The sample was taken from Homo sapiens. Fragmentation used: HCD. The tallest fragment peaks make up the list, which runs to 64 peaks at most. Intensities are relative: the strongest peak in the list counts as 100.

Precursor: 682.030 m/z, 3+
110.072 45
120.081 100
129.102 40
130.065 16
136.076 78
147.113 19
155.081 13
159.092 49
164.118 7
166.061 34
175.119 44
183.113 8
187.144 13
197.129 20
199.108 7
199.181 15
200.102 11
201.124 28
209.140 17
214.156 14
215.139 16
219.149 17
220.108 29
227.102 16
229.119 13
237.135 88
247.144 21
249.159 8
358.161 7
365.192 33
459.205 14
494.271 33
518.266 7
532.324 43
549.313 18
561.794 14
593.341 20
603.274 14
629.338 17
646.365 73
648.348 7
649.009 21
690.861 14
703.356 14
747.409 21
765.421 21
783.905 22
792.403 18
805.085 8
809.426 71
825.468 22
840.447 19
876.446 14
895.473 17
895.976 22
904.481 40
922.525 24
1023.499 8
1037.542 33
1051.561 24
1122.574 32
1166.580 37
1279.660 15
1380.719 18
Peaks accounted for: 147.113 [y1], 532.324 [y5], 646.365 [y6], 809.426 [y7], 922.525 [y8], 1037.542 [y9], 1166.580 [y10], 1279.660 [y11], 1380.719 [y12], 690.861 [y12 2+], 783.905 [y14 2+], 840.447 [y15 2+], 904.481 [y16 2+], 649.009 [y17 3+], 237.135 [b2], 365.192 [b3], 765.421 [b7], 1122.574 [b10], 561.794 [b10 2+], 129.102 [y1-H2O], 629.338 [y6-NH3], 792.403 [y7-NH3], 895.473 [y16-H2O 2+], 895.976 [y16-NH3 2+], 747.409 [b7-H2O], 209.140 [a2], 183.113 [int LS-H2O], 187.144 [int TL-CO], 197.129 [int TL-H2O], 201.124 [int LS], 215.139 [int TL], 229.119 [int DL], 358.161 [int LED], 459.205 [int TLED], 110.072 [immonium H], 136.076 [immonium Y]
Leading candidate: VHQLSVTLEDLYNGATRK 0.99
PTMs: none
Explained intensity: 64%
Bond coverage: 13 of 17
Observed mass: 2043.068 Da
Residues the ladder does not order: S5-V6, G14-R17